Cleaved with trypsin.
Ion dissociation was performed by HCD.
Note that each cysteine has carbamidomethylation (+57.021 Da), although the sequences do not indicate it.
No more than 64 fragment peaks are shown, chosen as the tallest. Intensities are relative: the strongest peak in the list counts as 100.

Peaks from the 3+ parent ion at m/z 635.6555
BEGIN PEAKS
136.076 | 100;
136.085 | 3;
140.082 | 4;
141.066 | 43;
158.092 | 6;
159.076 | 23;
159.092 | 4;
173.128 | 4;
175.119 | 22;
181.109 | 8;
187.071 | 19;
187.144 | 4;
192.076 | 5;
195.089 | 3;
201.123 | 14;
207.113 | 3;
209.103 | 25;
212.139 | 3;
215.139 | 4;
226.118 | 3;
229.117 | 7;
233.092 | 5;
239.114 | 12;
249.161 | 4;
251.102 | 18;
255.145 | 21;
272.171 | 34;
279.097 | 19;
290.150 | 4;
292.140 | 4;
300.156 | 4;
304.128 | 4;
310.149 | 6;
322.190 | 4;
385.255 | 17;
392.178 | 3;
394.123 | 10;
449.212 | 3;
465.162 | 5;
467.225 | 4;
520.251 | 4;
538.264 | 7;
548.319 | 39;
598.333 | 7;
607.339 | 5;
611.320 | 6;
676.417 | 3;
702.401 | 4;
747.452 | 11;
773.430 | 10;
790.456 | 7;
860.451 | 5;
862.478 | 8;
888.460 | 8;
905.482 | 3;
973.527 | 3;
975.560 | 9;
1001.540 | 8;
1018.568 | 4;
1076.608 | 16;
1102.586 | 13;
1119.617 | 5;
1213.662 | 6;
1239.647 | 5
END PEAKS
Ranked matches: none found
Measured neutral mass: 1903.945 Da